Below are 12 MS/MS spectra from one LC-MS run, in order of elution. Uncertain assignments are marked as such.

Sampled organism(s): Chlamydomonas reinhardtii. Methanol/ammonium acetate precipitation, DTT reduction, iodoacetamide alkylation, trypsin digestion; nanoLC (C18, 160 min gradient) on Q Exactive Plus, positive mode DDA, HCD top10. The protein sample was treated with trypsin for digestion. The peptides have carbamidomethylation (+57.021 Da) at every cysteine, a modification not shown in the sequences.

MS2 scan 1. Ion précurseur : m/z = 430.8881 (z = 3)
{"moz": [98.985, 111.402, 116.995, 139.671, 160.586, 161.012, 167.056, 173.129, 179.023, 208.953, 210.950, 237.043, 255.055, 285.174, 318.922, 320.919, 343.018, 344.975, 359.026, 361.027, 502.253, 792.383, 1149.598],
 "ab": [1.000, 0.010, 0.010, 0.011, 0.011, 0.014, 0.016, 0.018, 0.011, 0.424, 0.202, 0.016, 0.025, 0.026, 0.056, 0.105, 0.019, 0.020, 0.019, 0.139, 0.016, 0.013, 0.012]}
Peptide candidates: unknown

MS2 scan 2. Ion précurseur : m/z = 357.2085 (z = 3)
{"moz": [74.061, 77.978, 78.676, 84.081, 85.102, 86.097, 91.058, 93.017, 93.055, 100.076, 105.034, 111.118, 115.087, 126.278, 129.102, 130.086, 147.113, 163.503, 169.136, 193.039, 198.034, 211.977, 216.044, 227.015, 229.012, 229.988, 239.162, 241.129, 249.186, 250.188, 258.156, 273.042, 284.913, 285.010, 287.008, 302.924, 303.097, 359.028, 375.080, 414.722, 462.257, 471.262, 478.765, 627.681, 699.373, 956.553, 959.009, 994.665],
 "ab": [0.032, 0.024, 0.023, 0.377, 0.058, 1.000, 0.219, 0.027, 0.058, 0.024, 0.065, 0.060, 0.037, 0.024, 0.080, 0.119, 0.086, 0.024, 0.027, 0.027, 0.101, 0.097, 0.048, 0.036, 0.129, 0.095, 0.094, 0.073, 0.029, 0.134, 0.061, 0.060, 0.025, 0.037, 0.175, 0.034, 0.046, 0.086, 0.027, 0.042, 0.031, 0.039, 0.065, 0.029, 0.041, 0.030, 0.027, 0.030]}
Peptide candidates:
* LTRPSRPDK (prob. 45%)
Fragment assignments: 86.10 = immonium L/I, 84.08 = immonium K-NH3, 130.09 = y1-NH3, 147.11 = y1, 129.10 = y1-H2O, 478.77 = y8^2, 258.16 = y4^2, 699.37 = y6, 74.06 = y1^2, 462.26 = b8^2

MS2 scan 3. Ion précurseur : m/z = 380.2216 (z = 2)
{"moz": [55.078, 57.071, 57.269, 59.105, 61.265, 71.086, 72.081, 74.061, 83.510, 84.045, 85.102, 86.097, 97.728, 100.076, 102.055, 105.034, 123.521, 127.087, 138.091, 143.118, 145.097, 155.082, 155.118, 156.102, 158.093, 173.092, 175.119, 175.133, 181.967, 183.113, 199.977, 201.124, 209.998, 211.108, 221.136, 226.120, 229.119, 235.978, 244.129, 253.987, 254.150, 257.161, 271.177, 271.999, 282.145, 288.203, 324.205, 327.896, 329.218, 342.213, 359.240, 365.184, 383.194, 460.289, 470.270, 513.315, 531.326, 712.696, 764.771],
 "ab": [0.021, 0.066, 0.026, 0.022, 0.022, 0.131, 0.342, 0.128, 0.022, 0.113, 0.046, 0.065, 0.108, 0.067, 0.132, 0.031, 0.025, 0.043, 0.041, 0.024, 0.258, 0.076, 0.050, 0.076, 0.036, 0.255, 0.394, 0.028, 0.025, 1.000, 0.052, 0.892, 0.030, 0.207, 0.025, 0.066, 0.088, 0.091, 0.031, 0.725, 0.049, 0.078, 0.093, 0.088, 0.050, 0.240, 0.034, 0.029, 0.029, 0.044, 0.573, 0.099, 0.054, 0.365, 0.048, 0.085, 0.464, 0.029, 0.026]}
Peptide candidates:
* EVATAIR (prob. 90%)
Mass error: -0.0 ppm; Matched intensity: 61%; Organism: Chlamydomonas reinhardtii; Residues the ladder does not order: E1-V2
Fragment assignments: 201.12 = a2, 359.24 = y3, 531.33 = y5, 175.12 = y1, 460.29 = y4, 72.08 = immonium V, 145.10 = internal-AT-CO, 173.09 = internal-AT, 288.20 = y2, 211.11 = b2-H2O, 102.06 = a1, 74.06 = immonium T, 84.05 = immonium E-H2O, 271.18 = y2-NH3, 229.12 = b2, 513.32 = y5-H2O, 257.16 = y5-H2O^2, 155.08 = internal-AT-H2O, 226.12 = internal-ATA-H2O, 86.10 = immonium L/I, 383.19 = b4-H2O, 282.15 = b3-H2O, 342.21 = y3-NH3, 158.09 = y1-NH3, 244.13 = internal-ATA

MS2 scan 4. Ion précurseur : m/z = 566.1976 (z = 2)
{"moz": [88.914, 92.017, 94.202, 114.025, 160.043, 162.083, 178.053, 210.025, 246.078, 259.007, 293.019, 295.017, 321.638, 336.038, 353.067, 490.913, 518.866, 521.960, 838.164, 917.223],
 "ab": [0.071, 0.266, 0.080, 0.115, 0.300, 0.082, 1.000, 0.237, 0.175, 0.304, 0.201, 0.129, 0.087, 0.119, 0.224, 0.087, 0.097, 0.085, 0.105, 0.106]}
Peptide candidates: unknown

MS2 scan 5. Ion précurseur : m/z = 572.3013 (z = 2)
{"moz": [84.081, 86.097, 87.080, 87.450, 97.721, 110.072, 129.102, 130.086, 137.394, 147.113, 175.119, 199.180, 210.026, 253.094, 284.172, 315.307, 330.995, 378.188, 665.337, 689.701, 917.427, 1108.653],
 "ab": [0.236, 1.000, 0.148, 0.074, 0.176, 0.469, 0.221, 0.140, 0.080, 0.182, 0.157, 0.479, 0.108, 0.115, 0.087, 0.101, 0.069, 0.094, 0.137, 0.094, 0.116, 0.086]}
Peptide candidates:
* IIDHFAYHK (prob. 90%)
Mass error: +0.7 ppm; Matched intensity: 73%; Organism: Chlamydomonas reinhardtii; Residues the ladder does not order: D3-H4, F5-Y7
Fragment assignments: 86.10 = immonium L/I, 199.18 = a2, 110.07 = immonium H, 84.08 = immonium K-NH3, 129.10 = y1-H2O, 147.11 = y1, 130.09 = y1-NH3, 665.34 = y5, 917.43 = y7, 253.09 = internal-DH, 284.17 = y2

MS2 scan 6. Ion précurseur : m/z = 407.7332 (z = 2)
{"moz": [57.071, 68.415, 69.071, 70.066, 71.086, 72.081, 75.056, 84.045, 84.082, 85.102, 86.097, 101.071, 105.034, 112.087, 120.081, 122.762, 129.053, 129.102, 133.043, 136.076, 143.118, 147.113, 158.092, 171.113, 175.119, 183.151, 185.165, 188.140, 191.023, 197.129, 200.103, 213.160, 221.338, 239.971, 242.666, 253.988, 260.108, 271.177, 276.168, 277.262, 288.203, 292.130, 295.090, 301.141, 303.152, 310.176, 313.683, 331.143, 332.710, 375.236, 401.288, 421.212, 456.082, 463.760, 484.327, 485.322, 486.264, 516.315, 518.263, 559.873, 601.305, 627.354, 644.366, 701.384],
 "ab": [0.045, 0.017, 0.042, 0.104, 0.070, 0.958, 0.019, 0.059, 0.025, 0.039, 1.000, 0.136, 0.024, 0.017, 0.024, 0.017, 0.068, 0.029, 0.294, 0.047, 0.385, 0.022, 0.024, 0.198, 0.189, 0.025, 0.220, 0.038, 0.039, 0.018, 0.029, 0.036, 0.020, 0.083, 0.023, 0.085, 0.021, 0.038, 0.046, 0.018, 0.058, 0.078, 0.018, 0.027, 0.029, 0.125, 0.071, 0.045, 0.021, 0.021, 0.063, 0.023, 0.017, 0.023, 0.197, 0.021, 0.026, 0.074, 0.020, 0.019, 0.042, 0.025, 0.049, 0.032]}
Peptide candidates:
* IGCPVIR (prob. 60%)
Fragment assignments: 86.10 = immonium L/I, 72.08 = immonium V, 143.12 = a2, 133.04 = immonium C(cam), 185.17 = internal-VI-CO, 171.11 = b2, 484.33 = y4, 175.12 = y1, 70.07 = immonium P, 288.20 = y2, 644.37 = y5, 331.14 = b3, 271.18 = y2-NH3, 213.16 = internal-VI, 701.38 = y6, 303.15 = a3, 158.09 = y1-NH3, 242.67 = y4^2, 197.13 = internal-PV, 112.09 = immonium R-NH3

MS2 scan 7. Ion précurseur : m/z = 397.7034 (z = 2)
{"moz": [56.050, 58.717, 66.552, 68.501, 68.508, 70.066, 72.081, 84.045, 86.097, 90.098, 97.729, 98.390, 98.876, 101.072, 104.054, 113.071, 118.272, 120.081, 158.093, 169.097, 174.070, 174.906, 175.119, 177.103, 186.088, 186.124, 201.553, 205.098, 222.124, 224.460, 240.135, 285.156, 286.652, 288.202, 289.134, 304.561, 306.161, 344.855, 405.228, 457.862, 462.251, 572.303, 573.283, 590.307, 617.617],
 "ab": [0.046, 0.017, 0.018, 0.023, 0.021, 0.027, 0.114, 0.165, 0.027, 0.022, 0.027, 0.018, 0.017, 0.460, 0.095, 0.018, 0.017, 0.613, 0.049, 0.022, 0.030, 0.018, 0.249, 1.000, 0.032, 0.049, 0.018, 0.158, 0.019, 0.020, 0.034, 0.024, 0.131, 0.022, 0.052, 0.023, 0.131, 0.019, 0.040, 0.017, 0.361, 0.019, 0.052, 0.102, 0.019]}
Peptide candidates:
* GFQGVMR (prob. 90%)
Mass error: +2.2 ppm; Matched intensity: 83%; Organism: Chlamydomonas reinhardtii; Residues the ladder does not order: G1-F2
Fragment assignments: 177.10 = a2, 120.08 = immonium F, 101.07 = immonium Q, 462.25 = y4, 175.12 = y1, 84.05 = immonium Q-NH3, 205.10 = b2, 306.16 = y2, 72.08 = immonium V, 590.31 = y5, 104.05 = immonium M, 289.13 = y2-NH3, 573.28 = y5-NH3, 158.09 = y1-NH3, 405.23 = y3, 186.09 = internal-QG, 285.16 = internal-QGV

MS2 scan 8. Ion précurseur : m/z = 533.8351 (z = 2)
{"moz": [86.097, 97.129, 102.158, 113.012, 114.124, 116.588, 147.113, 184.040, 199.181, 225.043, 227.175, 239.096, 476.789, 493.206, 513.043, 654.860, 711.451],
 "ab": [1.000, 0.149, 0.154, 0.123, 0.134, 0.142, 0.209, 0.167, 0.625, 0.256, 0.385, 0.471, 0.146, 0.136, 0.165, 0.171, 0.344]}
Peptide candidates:
* LLEPRPTIK (prob. 45%)
Fragment assignments: 86.10 = immonium L/I, 199.18 = a2, 227.18 = b2, 711.45 = y6, 147.11 = y1

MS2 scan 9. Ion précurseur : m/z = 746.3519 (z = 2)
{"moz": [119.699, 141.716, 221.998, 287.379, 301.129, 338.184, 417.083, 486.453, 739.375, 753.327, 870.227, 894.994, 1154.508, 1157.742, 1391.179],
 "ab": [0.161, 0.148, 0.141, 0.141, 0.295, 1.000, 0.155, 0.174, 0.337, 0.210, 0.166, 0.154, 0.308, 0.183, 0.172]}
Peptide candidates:
* RPSVSPDHYDYR (prob. 60%)
Fragment assignments: 338.18 = y2, 739.38 = b7, 1154.51 = b10, 301.13 = internal-HY, 753.33 = y5

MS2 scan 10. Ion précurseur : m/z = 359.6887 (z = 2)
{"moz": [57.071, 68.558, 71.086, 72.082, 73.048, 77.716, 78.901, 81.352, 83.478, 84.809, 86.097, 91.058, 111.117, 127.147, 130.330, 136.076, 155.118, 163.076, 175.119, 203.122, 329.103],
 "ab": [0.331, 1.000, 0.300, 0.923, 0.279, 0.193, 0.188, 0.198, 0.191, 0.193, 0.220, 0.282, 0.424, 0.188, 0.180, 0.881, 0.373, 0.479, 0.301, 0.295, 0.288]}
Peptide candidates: unassigned

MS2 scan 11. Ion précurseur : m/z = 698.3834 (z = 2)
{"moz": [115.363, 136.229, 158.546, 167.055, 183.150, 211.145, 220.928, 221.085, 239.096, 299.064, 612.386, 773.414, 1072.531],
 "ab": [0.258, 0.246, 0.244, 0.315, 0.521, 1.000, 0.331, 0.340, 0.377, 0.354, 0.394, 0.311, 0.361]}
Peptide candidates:
* LPLPSDANTQLAR (prob. 90%)
Mass error: +0.3 ppm; Matched intensity: 43%; Organism: Chlamydomonas reinhardtii; Residues the ladder does not order: L1-P2, P4-D6, A7-R13
Fragment assignments: 211.15 = b2, 183.15 = a2, 1072.53 = y10, 773.41 = y7

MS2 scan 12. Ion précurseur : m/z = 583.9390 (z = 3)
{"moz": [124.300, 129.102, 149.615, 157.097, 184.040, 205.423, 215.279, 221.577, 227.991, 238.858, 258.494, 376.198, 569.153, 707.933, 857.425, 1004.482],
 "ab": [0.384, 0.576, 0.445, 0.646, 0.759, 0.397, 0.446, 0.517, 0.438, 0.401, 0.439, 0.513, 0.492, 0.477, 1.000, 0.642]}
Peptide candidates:
* VGSGADCVFPSHDVFR (prob. 60%)
Fragment assignments: 857.43 = y7, 157.10 = b2, 1004.48 = y8, 129.10 = a2